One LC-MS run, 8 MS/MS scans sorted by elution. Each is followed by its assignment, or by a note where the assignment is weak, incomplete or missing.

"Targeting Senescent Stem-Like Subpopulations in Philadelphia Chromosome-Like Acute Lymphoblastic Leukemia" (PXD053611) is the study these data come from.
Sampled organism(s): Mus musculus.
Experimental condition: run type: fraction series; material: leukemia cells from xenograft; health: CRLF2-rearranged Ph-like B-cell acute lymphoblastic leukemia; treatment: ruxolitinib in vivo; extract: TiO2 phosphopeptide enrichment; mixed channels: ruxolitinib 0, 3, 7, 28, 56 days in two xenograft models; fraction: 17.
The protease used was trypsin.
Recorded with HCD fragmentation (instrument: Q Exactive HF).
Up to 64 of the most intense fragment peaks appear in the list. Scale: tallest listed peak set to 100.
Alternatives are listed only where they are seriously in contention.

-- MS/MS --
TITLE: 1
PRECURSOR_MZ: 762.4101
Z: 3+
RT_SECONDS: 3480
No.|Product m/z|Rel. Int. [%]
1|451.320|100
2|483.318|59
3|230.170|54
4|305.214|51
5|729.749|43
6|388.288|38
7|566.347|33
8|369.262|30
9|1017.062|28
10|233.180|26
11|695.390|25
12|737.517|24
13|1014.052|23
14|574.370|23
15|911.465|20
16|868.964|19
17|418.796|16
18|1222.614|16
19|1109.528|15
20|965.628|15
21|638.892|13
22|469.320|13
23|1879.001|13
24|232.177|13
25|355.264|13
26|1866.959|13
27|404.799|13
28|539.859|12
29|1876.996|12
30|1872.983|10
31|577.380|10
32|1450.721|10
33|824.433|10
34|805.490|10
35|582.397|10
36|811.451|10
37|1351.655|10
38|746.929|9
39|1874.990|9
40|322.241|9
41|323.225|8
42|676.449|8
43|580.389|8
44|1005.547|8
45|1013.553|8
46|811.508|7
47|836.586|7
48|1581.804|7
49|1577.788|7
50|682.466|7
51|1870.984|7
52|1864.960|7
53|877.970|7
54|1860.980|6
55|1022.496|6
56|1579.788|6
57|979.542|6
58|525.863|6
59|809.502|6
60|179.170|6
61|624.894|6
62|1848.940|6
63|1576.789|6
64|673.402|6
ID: [+304.2071]-K[+304.2071]VELS[+79.9663]ESEEDK[+304.2071] [0.99]
Mods: a TMTpro tag on the N-terminus, a TMTpro tag on K1, phosphorylation on S5 and a TMTpro tag on K11
Peak annotations: [(451.32, "y1"), (566.35, "y2"), (695.39, "y3"), (824.43, "y4"), (911.47, "y5"), (737.52, "b1"), (369.26, "b1++"), (836.59, "b2"), (418.80, "b2++"), (965.63, "b3"), (483.32, "b3++"), (539.86, "b4++"), (1022.50, "y6-H2O"), (1109.53, "y7-H3PO4"), (1222.61, "y8-H3PO4"), (1351.66, "y9-H3PO4"), (1450.72, "y10-H3PO4"), (574.37, "b5-H3PO4++"), (638.89, "b6-H3PO4++"), (746.93, "b8-H3PO4++"), (811.45, "b9-H3PO4++"), (868.96, "b10-H3PO4++"), (729.75, "p-H3PO4+++"), (305.21, "tag ion")]

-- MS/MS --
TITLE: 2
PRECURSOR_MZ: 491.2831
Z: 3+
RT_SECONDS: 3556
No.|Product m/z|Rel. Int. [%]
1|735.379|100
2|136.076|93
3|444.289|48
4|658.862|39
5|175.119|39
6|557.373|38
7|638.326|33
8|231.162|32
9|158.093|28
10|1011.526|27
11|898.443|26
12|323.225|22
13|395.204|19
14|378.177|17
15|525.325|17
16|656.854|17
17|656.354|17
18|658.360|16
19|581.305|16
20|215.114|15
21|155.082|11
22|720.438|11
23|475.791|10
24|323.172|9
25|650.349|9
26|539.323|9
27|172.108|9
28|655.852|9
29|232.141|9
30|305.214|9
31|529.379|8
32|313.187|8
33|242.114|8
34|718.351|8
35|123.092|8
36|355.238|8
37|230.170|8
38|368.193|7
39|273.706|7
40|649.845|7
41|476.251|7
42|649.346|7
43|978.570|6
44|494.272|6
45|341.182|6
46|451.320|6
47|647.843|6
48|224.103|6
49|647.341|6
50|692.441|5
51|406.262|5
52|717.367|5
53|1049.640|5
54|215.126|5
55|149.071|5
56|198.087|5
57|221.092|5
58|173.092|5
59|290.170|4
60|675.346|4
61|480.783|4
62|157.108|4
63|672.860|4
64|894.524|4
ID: [+304.2071]-RLYPGSVYGR [0.99]
Mods: a TMTpro tag on the N-terminus
Peak annotations: [(175.12, "y1"), (232.14, "y2"), (395.20, "y3"), (494.27, "y4"), (581.31, "y5"), (638.33, "y6"), (735.38, "y7"), (368.19, "y7++"), (898.44, "y8"), (1011.53, "y9"), (231.16, "b1++"), (978.57, "b6"), (539.32, "b7++"), (157.11, "y1-H2O"), (158.09, "y1-NH3"), (215.11, "y2-NH3"), (378.18, "y3-NH3"), (717.37, "y7-H2O"), (718.35, "y7-NH3"), (557.37, "b2-NH3"), (720.44, "b3-NH3"), (480.78, "b6-H2O++"), (155.08, "int(PG)"), (221.09, "int(YG)"), (224.10, "int(PGS-H2O)"), (242.11, "int(PGS)"), (341.18, "int(PGSV)"), (136.08, "Y immonium"), (305.21, "tag ion")]

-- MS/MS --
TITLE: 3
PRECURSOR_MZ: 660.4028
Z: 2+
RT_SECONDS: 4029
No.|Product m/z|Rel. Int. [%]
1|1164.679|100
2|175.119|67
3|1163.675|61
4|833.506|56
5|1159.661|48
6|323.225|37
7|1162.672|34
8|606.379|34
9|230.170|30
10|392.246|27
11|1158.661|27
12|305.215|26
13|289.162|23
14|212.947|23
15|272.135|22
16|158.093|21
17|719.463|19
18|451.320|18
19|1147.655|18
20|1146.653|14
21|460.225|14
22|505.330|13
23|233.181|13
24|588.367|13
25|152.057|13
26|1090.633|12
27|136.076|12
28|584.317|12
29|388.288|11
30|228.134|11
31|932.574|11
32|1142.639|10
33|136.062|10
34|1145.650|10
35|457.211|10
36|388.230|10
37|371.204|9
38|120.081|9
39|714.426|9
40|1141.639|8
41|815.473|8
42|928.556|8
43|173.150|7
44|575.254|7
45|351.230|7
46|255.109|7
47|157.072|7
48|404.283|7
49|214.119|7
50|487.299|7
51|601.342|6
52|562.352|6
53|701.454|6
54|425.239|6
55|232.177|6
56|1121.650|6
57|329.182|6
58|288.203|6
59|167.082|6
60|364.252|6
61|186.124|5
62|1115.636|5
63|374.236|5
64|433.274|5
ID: [+304.2071]-SLTLNVVNR [0.99]
Mods: a TMTpro tag on the N-terminus
Peak annotations: [(175.12, "y1"), (289.16, "y2"), (388.23, "y3"), (487.30, "y4"), (601.34, "y5"), (714.43, "y6"), (815.47, "y7"), (928.56, "y8"), (392.25, "b1"), (505.33, "b2"), (606.38, "b3"), (719.46, "b4"), (833.51, "b5"), (932.57, "b6"), (158.09, "y1-NH3"), (272.14, "y2-NH3"), (371.20, "y3-NH3"), (584.32, "y5-NH3"), (588.37, "b3-H2O"), (701.45, "b4-H2O"), (364.25, "a1"), (329.18, "int(TLN)"), (305.22, "tag ion")]

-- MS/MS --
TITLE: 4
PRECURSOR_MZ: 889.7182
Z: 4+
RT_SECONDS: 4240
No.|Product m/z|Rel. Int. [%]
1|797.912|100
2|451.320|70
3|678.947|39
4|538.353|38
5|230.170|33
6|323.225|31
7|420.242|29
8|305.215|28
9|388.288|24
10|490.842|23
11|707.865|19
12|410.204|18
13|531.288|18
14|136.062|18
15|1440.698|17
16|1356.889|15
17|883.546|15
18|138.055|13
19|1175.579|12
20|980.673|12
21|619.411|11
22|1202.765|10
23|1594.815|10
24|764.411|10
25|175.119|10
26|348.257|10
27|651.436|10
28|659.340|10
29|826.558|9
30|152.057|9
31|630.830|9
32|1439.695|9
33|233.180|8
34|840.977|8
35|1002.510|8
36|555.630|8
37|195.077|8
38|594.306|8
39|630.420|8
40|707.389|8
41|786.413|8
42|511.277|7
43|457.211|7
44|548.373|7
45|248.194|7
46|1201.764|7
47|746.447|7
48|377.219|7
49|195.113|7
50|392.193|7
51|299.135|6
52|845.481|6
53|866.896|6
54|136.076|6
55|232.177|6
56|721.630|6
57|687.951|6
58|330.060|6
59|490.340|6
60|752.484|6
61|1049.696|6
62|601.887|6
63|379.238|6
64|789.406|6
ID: [+304.2071]-DSSLGPGRGEGPPT[+79.9663]PPSQPPLS[+79.9663]PK[+304.2071]K[+304.2071] [0.99]
Mods: a TMTpro tag on the N-terminus, phosphorylation on T14, phosphorylation on S22, a TMTpro tag on K24 and a TMTpro tag on K25
Peak annotations: [(451.32, "y1"), (980.67, "y3"), (490.84, "y3++"), (420.24, "b1"), (594.31, "b3"), (707.39, "b4"), (764.41, "b5"), (630.83, "b10++"), (659.34, "b11++"), (707.87, "b12++"), (1049.70, "y4-H3PO4"), (630.42, "y6-H3PO4++"), (1356.89, "y7-H3PO4"), (678.95, "y7-H3PO4++"), (883.55, "y11-H3PO4++"), (1594.82, "b14-H3PO4"), (797.91, "b14-H3PO4++"), (1002.51, "b18-H3PO4++"), (195.11, "int(PP)"), (410.20, "int(PPSQ)"), (305.22, "tag ion")]

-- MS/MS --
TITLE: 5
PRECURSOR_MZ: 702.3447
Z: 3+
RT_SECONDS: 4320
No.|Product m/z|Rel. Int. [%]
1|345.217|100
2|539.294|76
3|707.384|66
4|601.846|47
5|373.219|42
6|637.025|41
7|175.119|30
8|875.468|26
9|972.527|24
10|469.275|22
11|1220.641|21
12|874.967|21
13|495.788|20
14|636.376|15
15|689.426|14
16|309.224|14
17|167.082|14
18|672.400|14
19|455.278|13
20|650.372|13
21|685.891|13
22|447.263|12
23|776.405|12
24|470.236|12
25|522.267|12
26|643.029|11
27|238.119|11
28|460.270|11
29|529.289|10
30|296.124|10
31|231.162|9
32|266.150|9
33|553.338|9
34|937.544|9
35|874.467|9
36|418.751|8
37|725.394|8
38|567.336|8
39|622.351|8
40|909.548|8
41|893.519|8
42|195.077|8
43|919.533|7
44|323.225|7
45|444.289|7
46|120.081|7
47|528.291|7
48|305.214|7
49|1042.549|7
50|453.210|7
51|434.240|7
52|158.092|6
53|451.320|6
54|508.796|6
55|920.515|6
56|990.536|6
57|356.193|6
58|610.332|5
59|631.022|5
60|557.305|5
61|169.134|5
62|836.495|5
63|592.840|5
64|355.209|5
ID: [+304.2071]-RIDFTPVS[+79.9663]PAPS[+79.9663]PTR [0.98]
Mods: a TMTpro tag on the N-terminus, phosphorylation on S8 and phosphorylation on S12
Peak annotations: [(175.12, "y1"), (373.22, "y3"), (231.16, "b1++"), (689.43, "b3"), (345.22, "b3++"), (836.50, "b4"), (418.75, "b4++"), (937.54, "b5"), (469.28, "b5++"), (567.34, "b7++"), (158.09, "y1-NH3"), (355.21, "y3-H2O"), (356.19, "y3-NH3"), (539.29, "y5-H3PO4"), (610.33, "y6-H3PO4"), (707.38, "y7-H3PO4"), (672.40, "b3-NH3"), (919.53, "b5-H2O"), (920.52, "b5-NH3"), (460.27, "b5-H2O++"), (508.80, "b6-H2O++"), (601.85, "b8-H3PO4++"), (650.37, "b9-H3PO4++"), (685.89, "b10-H3PO4++"), (909.55, "a5"), (266.15, "int(PAP)"), (120.08, "F immonium"), (305.21, "tag ion")]

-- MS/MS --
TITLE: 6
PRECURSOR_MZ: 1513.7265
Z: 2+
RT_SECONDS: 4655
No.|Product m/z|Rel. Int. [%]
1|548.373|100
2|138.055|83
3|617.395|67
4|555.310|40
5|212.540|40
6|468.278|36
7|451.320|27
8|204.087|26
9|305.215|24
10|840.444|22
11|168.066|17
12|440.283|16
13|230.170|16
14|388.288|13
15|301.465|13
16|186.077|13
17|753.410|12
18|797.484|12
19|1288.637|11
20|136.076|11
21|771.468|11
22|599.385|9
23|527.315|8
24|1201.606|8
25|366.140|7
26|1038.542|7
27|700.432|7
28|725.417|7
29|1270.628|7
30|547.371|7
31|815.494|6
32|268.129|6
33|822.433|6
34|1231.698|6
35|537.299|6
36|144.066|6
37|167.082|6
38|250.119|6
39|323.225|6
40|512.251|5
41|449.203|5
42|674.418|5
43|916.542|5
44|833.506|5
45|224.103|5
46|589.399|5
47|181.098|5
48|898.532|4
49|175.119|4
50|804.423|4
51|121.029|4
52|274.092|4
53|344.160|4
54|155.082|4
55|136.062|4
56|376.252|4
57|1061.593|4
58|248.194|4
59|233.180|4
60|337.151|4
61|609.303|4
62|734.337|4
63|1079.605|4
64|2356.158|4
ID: [+304.2071]-YSPTSPTYSPTS[+79.9663]PVYTPTS[+79.9663]PK[+304.2071] [0.50] / [+304.2071]-YSPTSPTYSPT[+79.9663]SPVYTPTS[+79.9663]PK[+304.2071] [0.20] / [+304.2071]-YSPTSPTYSPTS[+79.9663]PVYT[+79.9663]PTSPK[+304.2071] [0.15] / [+304.2071]-YSPTSPTYSPT[+79.9663]SPVYT[+79.9663]PTSPK[+304.2071] [0.05]
The peaks do not settle the modification site.
Peak annotations for the leading candidate: [(451.32, "y1"), (548.37, "y2"), (468.28, "b1"), (555.31, "b2"), (753.41, "b4"), (840.44, "b5"), (1038.54, "b7"), (1201.61, "b8"), (1288.64, "b9"), (617.40, "y3-H3PO4"), (815.49, "y5-H3PO4"), (916.54, "y6-H3PO4"), (1079.61, "y7-H3PO4"), (537.30, "b2-H2O"), (822.43, "b5-H2O"), (1270.63, "b9-H2O"), (440.28, "a1"), (527.32, "a2"), (725.42, "a4"), (449.20, "int(SPTY)"), (136.08, "Y immonium"), (305.22, "tag ion")]

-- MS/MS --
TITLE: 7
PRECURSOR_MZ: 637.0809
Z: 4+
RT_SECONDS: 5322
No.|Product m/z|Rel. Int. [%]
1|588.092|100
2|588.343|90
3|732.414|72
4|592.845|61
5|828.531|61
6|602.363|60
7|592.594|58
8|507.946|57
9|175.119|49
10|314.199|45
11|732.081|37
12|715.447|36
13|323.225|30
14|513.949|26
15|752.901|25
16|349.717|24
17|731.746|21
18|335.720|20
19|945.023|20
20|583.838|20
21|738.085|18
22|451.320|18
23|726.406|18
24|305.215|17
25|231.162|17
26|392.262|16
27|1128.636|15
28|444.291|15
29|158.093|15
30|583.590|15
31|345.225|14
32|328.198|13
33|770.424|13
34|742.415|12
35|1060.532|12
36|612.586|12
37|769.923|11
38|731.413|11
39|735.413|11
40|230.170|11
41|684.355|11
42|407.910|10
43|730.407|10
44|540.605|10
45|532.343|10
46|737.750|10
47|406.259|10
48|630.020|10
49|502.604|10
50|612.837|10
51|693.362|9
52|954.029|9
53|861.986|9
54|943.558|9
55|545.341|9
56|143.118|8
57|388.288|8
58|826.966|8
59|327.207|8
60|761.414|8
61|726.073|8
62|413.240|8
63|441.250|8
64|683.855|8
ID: [+304.2071]-RPS[+79.9663]ALS[+79.9663]QGRGQDLLGTVGIR [0.99]
Mods: a TMTpro tag on the N-terminus, phosphorylation on S3 and phosphorylation on S6
Peak annotations: [(175.12, "y1"), (345.23, "y3"), (444.29, "y4"), (545.34, "y5"), (602.36, "y6"), (715.45, "y7"), (828.53, "y8"), (943.56, "y9"), (1128.64, "y11"), (735.41, "y14++"), (231.16, "b1++"), (158.09, "y1-NH3"), (328.20, "y3-NH3"), (726.41, "y14-H2O++"), (769.92, "y15-H3PO4++"), (861.99, "y17-H3PO4++"), (314.20, "b3-H3PO4++"), (349.72, "b4-H3PO4++"), (406.26, "b5-H3PO4++"), (612.59, "p-H3PO4++++"), (305.22, "tag ion"), (612.84, "p-H3PO4++++ isotope"), (770.42, "y15-H3PO4++ isotope")]

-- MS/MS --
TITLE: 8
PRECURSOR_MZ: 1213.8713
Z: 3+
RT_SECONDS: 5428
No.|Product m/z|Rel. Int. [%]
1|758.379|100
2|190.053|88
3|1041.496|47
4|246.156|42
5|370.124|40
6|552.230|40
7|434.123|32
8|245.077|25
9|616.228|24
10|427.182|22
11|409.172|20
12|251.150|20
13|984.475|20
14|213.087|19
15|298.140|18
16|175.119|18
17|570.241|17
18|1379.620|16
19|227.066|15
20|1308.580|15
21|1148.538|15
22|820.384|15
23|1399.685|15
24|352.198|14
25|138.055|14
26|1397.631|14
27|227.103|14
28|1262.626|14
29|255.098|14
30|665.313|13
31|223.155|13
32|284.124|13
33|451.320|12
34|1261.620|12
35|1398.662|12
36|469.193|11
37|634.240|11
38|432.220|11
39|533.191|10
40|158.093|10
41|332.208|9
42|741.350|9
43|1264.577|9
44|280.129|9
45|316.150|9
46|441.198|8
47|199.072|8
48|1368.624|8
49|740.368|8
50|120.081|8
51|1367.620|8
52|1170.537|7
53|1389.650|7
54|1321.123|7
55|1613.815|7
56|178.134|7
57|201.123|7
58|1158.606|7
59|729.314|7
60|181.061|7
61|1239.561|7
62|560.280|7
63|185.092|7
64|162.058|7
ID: [+42.0106]-M[+15.9949]EDVTLHIVERPYSGFPDASS[+79.9663]EGPEPTQGEAR [0.65] / [+42.0106]-M[+15.9949]EDVTLHIVERPYSGFPDAS[+79.9663]SEGPEPTQGEAR [0.20]
The peaks do not settle the modification site.
Peak annotations for the leading candidate: [(175.12, "y1"), (246.16, "y2"), (432.22, "y4"), (560.28, "y5"), (758.38, "y7"), (984.48, "y9"), (1041.50, "y10"), (1170.54, "y11"), (190.05, "b1"), (434.12, "b3"), (533.19, "b4"), (634.24, "b5"), (158.09, "y1-NH3"), (740.37, "y7-H2O"), (741.35, "y7-NH3"), (1239.56, "y12-H3PO4"), (1397.63, "y14-H3PO4"), (255.10, "b2-CH4SO"), (370.12, "b3-CH4SO"), (469.19, "b4-CH4SO"), (570.24, "b5-CH4SO"), (616.23, "b5-H2O"), (729.31, "b6-H2O"), (820.38, "b7-CH4SO"), (162.06, "a1"), (185.09, "int(PD-CO)"), (201.12, "int(VT)"), (213.09, "int(PD)"), (223.16, "int(LH-CO)"), (227.07, "int(ED-H2O)"), (227.10, "int(PE)"), (245.08, "int(ED)"), (251.15, "int(LH)"), (284.12, "int(PDA)"), (298.14, "int(DVT-H2O)"), (316.15, "int(DVT)"), (352.20, "int(TLH)"), (120.08, "F immonium")]